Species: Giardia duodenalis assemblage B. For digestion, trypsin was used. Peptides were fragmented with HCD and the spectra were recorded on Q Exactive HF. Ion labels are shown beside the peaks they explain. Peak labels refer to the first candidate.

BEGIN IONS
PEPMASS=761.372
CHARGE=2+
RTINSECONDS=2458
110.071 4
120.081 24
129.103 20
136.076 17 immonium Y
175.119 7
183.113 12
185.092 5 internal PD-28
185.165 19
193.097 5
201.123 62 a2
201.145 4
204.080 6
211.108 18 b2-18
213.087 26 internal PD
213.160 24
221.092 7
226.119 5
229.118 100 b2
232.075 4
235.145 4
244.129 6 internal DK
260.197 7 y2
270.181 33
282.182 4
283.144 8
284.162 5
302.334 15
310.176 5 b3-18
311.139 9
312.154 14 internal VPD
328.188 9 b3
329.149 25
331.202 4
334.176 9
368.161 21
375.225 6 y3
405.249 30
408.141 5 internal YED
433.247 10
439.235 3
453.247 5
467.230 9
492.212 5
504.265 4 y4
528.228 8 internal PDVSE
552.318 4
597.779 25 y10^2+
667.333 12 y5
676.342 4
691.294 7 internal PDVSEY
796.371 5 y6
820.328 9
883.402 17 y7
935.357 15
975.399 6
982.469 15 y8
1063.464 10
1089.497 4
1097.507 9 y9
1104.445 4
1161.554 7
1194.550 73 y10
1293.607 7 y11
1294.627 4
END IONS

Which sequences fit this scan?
{"EVVPDVSEYEDKL": 0.99}

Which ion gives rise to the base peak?
At m/z 229.118 the ion is b2, which denotes the first 2 residues (EV), charge 1+.

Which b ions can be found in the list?
b2 and b3.

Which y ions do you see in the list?
y2, y3, y4, y5, y6, y7, y8, y9, y10 and y11.